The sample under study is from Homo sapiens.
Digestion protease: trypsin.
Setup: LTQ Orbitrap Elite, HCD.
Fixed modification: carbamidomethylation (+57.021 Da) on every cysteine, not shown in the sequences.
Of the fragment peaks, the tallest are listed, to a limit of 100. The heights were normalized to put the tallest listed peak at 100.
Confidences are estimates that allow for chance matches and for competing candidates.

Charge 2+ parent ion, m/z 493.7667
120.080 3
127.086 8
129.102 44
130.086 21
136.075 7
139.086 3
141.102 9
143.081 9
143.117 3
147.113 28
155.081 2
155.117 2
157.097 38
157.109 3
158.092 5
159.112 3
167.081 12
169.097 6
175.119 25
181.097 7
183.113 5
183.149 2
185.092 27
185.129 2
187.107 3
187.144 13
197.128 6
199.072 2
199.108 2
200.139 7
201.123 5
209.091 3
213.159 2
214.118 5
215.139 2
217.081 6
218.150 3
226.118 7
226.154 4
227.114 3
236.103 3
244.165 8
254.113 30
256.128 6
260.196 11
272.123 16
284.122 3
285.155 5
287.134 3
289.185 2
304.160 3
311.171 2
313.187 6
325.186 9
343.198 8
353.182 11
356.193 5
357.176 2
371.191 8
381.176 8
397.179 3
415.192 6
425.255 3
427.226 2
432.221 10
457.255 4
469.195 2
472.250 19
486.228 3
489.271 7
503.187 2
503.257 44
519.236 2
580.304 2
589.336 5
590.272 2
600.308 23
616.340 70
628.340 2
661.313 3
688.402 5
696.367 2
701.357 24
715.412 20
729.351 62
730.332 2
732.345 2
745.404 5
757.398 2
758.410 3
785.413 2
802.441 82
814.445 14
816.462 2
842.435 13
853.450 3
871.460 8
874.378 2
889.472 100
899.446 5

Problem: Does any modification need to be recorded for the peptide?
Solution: No reportable modification.

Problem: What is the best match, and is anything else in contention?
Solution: PSSVLAQER
Confidence: very high

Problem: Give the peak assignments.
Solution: 889.472 is y8 | 802.441 is y7 | 616.340 is y5 | 503.257 is y4 | 157.097 is a2 | 254.113 is b3-18 | 185.092 is b2 | 175.119 is y1 | 715.412 is y6 | 272.123 is b3 | 167.081 is b2-18 | 353.182 is b4-18 | 432.221 is y3 | 371.191 is b4 | 871.460 is y8-18 | 343.198 is a4 | 169.097 is internal-SV-18 | 415.192 is y3-17 | 313.187 is internal-LAQ | 158.092 is y1-17 | 159.112 is internal-SV-28 | 287.134 is y2-17 | 486.228 is y4-17 | 157.109 is y1-18 | 304.160 is y2 | 187.107 is internal-SV | 213.159 is internal-VL | 785.413 is y7-17 | 185.129 is internal-LA

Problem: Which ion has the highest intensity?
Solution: That peak, m/z 889.472, is y8: the last 8 residues (SSVLAQER), charge 1+.